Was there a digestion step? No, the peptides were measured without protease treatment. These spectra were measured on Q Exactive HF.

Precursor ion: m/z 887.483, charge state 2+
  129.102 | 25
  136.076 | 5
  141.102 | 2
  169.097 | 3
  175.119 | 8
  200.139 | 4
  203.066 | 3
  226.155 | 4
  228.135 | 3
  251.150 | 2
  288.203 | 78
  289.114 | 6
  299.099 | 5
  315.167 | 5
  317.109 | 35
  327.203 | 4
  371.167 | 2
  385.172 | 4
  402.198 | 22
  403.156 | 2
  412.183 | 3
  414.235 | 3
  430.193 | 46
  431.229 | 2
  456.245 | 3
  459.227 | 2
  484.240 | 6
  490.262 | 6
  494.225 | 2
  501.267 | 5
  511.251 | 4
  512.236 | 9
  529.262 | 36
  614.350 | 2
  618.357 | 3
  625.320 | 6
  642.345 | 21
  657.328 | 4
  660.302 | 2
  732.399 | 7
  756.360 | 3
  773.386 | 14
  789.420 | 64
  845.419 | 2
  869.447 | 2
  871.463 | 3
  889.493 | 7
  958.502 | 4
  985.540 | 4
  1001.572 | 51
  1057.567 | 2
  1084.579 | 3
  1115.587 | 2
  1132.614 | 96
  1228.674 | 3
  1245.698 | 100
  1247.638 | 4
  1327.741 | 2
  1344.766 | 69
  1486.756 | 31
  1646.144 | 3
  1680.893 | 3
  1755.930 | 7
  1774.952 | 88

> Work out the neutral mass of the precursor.
Neutral mass: 1772.951 Da; formula: (m/z − 1.00728) × 2.

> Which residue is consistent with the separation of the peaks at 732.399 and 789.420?
gap=57.021; residue=glycine (G); residue mass=57.021

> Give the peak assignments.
[(175.119, "y1+"), (288.203, "y2+"), (490.262, "y4+"), (618.357, "y5+"), (732.399, "y6+"), (789.420, "y7+"), (1001.572, "y9+"), (1132.614, "y10+"), (1245.698, "y11+"), (1344.766, "y12+"), (203.066, "b2+"), (317.109, "b3+"), (430.193, "b4+"), (529.262, "b5+"), (642.345, "b6+"), (773.386, "b7+"), (985.540, "b9+"), (1486.756, "b14+"), (871.463, "y8-NH3+"), (1115.587, "y10-NH3+"), (1228.674, "y11-NH3+"), (614.350, "y11-H2O++"), (1327.741, "y12-NH3+"), (299.099, "b3-H2O+"), (412.183, "b4-H2O+"), (511.251, "b5-H2O+"), (512.236, "b5-NH3+"), (625.320, "b6-NH3+"), (756.360, "b7-NH3+"), (869.447, "b8-NH3+"), (289.114, "a3+"), (402.198, "a4+"), (501.267, "a5+"), (200.139, "int(NI-CO)"), (228.135, "int(NI)"), (315.167, "int(SNI)"), (327.203, "int(NIV)"), (414.235, "int(SNIV)")]

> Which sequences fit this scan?
DSNIVIMLVGNKSDLR
Chance of being right: 99%

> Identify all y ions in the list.
y1, y2, y4, y5, y6, y7, y9, y10, y11 and y12.

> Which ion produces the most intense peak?
The signal at m/z 1245.698 is annotated y11+: the last 11 residues (IMLVGNKSDLR), charge 1+.

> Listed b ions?
b2, b3, b4, b5, b6, b7, b9 and b14.

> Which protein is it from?
Ras-related protein Rab-11B (RAB11B, Q15907, Homo sapiens), residues 114 to 129; number of other genes with the same peptide: 1.